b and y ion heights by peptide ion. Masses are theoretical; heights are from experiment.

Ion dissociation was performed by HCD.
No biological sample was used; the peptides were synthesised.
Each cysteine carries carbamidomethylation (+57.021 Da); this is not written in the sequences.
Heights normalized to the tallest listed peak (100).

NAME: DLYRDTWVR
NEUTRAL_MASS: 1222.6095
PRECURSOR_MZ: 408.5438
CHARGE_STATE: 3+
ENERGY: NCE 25
Ion m/z	Abundance	Ion
676.341	2.0	y5+
561.314	2.0	y4+
554.799	4.0	y8++
498.257	100.0	y7++
460.267	6.0	y3+
416.725	6.0	y6++
274.187	7.0	y2+
229.118	4.0	b2+
175.119	4.0	y1+
//

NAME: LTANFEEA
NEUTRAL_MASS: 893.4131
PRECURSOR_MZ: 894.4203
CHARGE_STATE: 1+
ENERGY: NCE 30
Ion m/z	Abundance	Ion
805.373	22.2	b7+
676.330	38.9	b6+
547.287	97.2	b5+
495.209	27.8	y4+
400.219	100.0	b4+
219.098	22.2	y2+
215.139	86.1	b2+
//

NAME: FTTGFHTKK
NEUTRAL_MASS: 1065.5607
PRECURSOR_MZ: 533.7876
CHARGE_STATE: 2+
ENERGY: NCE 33
Ion m/z	Abundance	Ion
919.500	36.0	y8+
818.452	100.0	y7+
792.367	3.0	b7+
717.404	42.0	y6+
691.320	6.0	b6+
660.383	10.0	y5+
513.314	18.0	y4+
460.253	31.0	y8++
409.730	30.0	y7++
376.255	15.0	y3+
359.206	5.0	y6++
275.208	12.0	y2+
257.161	1.0	y4++
249.123	27.0	b2+
147.113	20.0	y1+
//

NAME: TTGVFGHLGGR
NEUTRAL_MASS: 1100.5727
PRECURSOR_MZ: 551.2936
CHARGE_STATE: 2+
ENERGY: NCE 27
Ion m/z	Abundance	Ion
1000.532	2.0	y10+
899.485	46.0	y9+
813.425	7.0	b8+
743.395	100.0	y7+
700.341	5.0	b7+
596.326	55.0	y6+
539.305	17.0	y5+
506.261	5.0	b5+
500.770	35.0	y10++
450.246	84.0	y9++
421.735	11.0	y8++
402.246	15.0	y4+
372.201	23.0	y7++
359.193	23.0	b4+
298.667	2.0	y6++
289.162	19.0	y3+
270.156	3.0	y5++
260.124	27.0	b3+
232.140	3.0	y2+
203.103	27.0	b2+
//

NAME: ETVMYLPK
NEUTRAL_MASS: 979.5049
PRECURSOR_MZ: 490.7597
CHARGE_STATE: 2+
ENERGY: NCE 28
Ion m/z	Abundance	Ion
851.470	5.0	y7+
750.422	40.0	y6+
651.353	86.0	y5+
520.313	63.0	y4+
375.715	10.0	y6++
357.250	53.0	y3+
330.166	3.0	b3+
326.180	8.0	y5++
244.166	100.0	y2+
231.098	9.0	b2+
147.113	17.0	y1+
//

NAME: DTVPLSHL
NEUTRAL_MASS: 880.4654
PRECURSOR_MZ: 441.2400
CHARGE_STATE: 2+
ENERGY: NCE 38
Ion m/z	Abundance	Ion
665.398	3.0	y6+
566.330	50.0	y5+
469.277	23.0	y4+
356.193	78.0	y3+
283.668	30.0	y5++
269.161	100.0	y2+
217.082	50.0	b2+
132.102	6.0	y1+
//

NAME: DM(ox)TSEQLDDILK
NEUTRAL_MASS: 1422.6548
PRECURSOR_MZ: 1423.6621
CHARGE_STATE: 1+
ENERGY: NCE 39
Ion m/z	Abundance	Ion
973.520	16.0	y8+
844.477	11.0	y7+
821.335	10.0	b7+
716.419	17.0	y6+
708.250	11.0	b6+
603.335	30.0	y5+
580.192	9.0	b5+
488.308	35.0	y4+
373.281	19.0	y3+
364.117	36.0	b3+
263.070	100.0	b2+
260.197	44.0	y2+
147.113	40.0	y1+
//

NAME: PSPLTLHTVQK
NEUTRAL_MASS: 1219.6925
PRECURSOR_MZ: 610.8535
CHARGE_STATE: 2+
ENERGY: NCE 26
Ion m/z	Abundance	Ion
1123.647	4.0	y10+
946.536	2.0	b9+
939.562	4.0	y8+
826.478	14.0	y7+
725.430	6.0	y6+
612.346	14.0	y5+
609.361	2.0	b6+
562.327	22.0	y10++
518.811	100.0	y9++
496.277	4.0	b5+
475.287	6.0	y4+
470.285	2.0	y8++
395.229	4.0	b4+
374.240	4.0	y3+
275.171	4.0	y2+
185.092	16.0	b2+
147.113	12.0	y1+
//

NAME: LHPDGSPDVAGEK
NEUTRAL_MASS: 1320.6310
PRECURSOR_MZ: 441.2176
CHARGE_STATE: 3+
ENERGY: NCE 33
Ion m/z	Abundance	Ion
974.443	3.0	y10+
918.432	2.0	b9+
859.416	2.0	y9+
819.363	26.0	b8+
715.362	33.0	y7+
618.309	61.0	y6+
607.283	40.0	b6+
520.251	32.0	b5+
503.282	52.0	y5+
463.230	4.0	b4+
404.214	93.0	y4+
358.185	51.0	y7++
348.203	2.0	b3+
333.177	53.0	y3+
304.145	2.0	b6++
276.155	11.0	y2+
251.150	100.0	b2+
147.113	43.0	y1+
//

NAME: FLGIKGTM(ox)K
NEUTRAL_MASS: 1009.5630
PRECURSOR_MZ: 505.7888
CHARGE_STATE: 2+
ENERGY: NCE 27
Ion m/z	Abundance	Ion
864.465	10.0	b8+
863.502	6.0	y8+
750.418	100.0	y7+
717.429	3.0	b7+
693.396	6.0	y6+
580.312	30.0	y5+
559.360	2.0	b5+
452.217	17.0	y4+
432.255	41.0	y8++
431.265	6.0	b4+
375.713	44.0	y7++
318.181	20.0	b3+
294.148	3.0	y2+
290.660	2.0	y5++
261.160	37.0	b2+
147.113	17.0	y1+
//

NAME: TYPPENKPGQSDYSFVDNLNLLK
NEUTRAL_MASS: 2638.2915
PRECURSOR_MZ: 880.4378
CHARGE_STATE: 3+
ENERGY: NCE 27
Ion m/z	Abundance	Ion
1325.710	10.0	y11+
1188.098	100.0	y21++
1162.647	20.0	y10+
1139.571	60.0	y20++
1075.615	20.0	y9+
928.546	30.0	y8+
905.455	5.0	y16++
829.478	30.0	y7+
714.451	15.0	y6+
487.324	10.0	y4+
265.118	30.0	b2+
260.197	10.0	y2+
147.113	5.0	y1+
//

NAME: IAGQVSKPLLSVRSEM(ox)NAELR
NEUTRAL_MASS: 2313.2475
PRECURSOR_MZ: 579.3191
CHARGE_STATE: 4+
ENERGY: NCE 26
Ion m/z	Abundance	Ion
973.030	2.0	y17++
923.496	5.0	y16++
879.980	2.0	y15++
815.933	18.0	y14++
767.406	2.0	y13++
734.395	75.0	y20+++
714.053	1.0	b20+++
710.864	8.0	y12++
710.716	100.0	y19+++
691.709	4.0	y18+++
654.322	9.0	y11++
649.023	13.0	y17+++
616.000	5.0	y16+++
610.806	1.0	y10++
586.989	2.0	y15+++
544.291	7.0	y14+++
469.277	2.0	b5+
417.246	1.0	y3+
370.208	3.0	b4+
288.203	6.0	y2+
242.150	2.0	b3+
185.128	24.0	b2+
//

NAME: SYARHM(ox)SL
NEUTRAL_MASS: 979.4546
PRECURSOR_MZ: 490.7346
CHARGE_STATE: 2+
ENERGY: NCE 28
Ion m/z	Abundance	Ion
762.335	13.0	b6+
730.366	73.0	y6+
659.329	14.0	y5+
615.300	64.0	b5+
503.228	12.0	y4+
478.241	24.0	b4+
447.219	18.0	y7++
425.187	100.0	b7++
381.671	92.0	b6++
366.169	21.0	y3+
365.687	22.0	y6++
308.154	23.0	b5++
251.103	45.0	b2+
219.134	35.0	y2+
132.102	5.0	y1+
//